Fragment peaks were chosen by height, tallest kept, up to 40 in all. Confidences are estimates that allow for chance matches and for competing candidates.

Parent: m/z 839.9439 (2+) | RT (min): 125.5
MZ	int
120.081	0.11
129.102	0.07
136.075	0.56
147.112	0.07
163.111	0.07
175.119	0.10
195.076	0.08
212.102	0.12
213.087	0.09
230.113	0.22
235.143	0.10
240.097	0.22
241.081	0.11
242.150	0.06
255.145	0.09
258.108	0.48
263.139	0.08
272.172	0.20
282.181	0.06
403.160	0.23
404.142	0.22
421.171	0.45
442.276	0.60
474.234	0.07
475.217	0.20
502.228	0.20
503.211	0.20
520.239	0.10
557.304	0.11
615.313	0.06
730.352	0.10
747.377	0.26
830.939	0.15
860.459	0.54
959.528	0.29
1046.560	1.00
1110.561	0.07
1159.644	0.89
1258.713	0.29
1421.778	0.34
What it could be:
  QEYVLSVLW(+3.99)DGLPR: high, 90%
Molecular formula: C77H119N19O23
Calculated monoisotopic mass: 1677.8726 Da
Precursor mass error: +0.4 ppm
Explained intensity: 89%
Bonds covered: 11 of 13
From protein: Tyrosine-protein kinase Fes/Fps (FES, P07332)
Fragment ions: 136.08 immonium Y; 175.12 y(1); 230.11 a(2); 235.14 internal YV-CO; 240.10 b(2)-H2O; 241.08 b(2)-NH3; 255.15 y(2)-NH3; 258.11 b(2); 263.14 internal YV; 272.17 y(2); 403.16 b(3)-H2O; 404.14 b(3)-NH3; 421.17 b(3); 442.28 y(4); 502.23 b(4)-H2O; 503.21 b(4)-NH3; 520.24 b(4); 557.30 y(5); 615.31 b(5)-H2O; 730.35 y(6)-NH3; 747.38 y(6); 830.94 precursor-H2O++; 860.46 y(7); 959.53 y(8); 1046.56 y(9); 1159.64 y(10); 1258.71 y(11); 1421.78 y(12)

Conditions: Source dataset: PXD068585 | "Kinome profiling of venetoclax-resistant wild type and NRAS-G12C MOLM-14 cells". Sample from Homo sapiens. The study asks how acute myeloid leukemia cells become resistant to venetoclax and gilteritinib, with RAS pathway stimulation as the suspected cause. Kinome profiling by multiplexed kinase inhibitor bead enrichment compared MOLM-14 cells with wild type or G12C-mutant NRAS, either treatment-naive or venetoclax resistant. Sample conditions: strain: MOLM-14; material: cells; genotype: NRAS G12C; extract: multiplexed kinase inhibitor bead enrichment. The protease here was trypsin. The mass spectrometer used was Q Exactive HF, with HCD as the fragmentation method.